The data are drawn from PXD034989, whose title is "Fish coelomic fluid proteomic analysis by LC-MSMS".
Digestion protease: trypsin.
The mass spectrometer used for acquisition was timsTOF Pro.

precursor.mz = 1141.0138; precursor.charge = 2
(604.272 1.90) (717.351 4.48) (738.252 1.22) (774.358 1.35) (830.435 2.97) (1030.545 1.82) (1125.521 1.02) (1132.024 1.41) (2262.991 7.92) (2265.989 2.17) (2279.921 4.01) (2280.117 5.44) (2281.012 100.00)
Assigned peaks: 604.272 (y5), 717.351 (y6 +L), 830.435 (y7 +I), 1030.545 (y9 +SL), 1132.024 (prec-H2O²⁺), 2281.012 (prec)
Proposed sequence: QDTEDTTC(+57.02)NSVSLILEQGDR [0.60] / another sequence or form [0.40]